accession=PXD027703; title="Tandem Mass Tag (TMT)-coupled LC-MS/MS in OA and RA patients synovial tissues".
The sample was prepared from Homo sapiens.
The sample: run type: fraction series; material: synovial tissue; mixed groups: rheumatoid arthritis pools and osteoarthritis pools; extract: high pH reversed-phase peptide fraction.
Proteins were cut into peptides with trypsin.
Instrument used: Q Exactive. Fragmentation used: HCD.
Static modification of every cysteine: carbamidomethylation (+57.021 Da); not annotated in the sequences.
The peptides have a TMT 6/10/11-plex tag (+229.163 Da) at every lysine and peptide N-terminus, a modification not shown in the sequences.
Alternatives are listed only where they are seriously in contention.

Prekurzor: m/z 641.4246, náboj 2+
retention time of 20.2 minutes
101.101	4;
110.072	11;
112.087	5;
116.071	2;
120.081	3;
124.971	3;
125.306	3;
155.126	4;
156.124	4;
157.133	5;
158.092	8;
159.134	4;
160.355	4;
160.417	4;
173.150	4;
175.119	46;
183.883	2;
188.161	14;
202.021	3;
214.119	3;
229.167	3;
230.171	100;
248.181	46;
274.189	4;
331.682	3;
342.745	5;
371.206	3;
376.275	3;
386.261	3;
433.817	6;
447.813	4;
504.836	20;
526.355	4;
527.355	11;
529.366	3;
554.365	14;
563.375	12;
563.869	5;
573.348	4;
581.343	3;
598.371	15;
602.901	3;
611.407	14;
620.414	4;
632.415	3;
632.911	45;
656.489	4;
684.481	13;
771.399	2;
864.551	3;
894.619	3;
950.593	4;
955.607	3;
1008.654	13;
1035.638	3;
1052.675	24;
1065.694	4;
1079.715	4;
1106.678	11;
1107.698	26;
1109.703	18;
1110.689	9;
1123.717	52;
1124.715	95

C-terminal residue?
Arginine, R.

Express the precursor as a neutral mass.
1280.835 Da. Working: subtract the proton mass 1.00728 from the m/z, then multiply by 2.

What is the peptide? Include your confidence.
PKPINVR (0.90)

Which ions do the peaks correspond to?
  112.087 imm. R-NH3
  158.092 y1-NH3
  175.119 y1
  230.171 cleaved tag
  274.189 y2
  371.206 y3-NH3
  447.813 b4++
  504.836 b5++
  554.365 b6++
  581.343 y5-NH3
  598.371 y5
  632.415 prec-H2O++
  632.911 prec-NH3++
  656.489 a2
  684.481 b2
  894.619 b4
  955.607 y6
  1008.654 b5

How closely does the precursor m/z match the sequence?
Since the calculated m/z is 641.4240, the error works out to +0.9 ppm.